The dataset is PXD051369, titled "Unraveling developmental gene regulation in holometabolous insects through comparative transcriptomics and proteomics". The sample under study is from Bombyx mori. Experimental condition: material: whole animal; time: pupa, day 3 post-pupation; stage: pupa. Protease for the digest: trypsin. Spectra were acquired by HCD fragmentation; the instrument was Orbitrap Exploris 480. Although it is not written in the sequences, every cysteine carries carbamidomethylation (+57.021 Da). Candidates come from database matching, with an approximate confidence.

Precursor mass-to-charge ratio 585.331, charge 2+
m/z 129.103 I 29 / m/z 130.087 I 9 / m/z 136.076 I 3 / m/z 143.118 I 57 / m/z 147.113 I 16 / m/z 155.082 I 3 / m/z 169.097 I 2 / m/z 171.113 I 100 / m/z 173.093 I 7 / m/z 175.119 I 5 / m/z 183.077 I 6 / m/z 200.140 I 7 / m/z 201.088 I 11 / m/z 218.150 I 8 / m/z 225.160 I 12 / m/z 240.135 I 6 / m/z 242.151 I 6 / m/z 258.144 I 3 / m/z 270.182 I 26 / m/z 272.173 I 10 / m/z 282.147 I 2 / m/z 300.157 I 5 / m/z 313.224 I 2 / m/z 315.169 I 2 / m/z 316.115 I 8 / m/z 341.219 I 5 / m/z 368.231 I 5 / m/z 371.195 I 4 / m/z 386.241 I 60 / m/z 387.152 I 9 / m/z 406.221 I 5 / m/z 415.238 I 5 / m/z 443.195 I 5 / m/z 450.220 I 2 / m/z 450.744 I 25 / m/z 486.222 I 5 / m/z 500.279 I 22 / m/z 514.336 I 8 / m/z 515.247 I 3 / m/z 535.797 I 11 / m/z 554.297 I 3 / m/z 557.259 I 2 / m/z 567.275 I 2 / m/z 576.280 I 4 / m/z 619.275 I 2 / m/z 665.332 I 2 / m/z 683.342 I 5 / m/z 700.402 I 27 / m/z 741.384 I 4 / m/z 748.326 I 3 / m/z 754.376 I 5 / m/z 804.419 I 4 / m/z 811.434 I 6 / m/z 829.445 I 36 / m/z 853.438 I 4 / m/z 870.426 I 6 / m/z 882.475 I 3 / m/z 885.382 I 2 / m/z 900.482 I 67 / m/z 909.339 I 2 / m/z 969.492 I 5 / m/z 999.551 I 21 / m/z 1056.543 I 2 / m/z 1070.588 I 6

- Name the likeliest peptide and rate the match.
  VAVAEDAKPAAK (0.99)

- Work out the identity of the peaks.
  129.103  y1-H2O
130.087  y1-NH3
143.118  a2
147.113  y1
169.097  internal PA
171.113  b2
173.093  internal AE-CO
183.077  internal AE-H2O
200.140  y2-H2O
201.088  internal AE
218.150  y2
240.135  internal PAA
242.151  internal AVA
270.182  b3
282.147  internal VAE-H2O
300.157  internal VAE
313.224  a4
315.169  internal DAK
316.115  internal AED
341.219  b4
368.231  y4-H2O
371.195  internal AVAE
386.241  y4
387.152  internal AEDA
406.221  y8-H2O++
450.744  y9++
500.279  y10++
514.336  y5
535.797  y11++
567.275  b6-H2O
700.402  y7
811.434  y8-H2O
829.445  y8
882.475  y9-H2O
900.482  y9
999.551  y10
1070.588  y11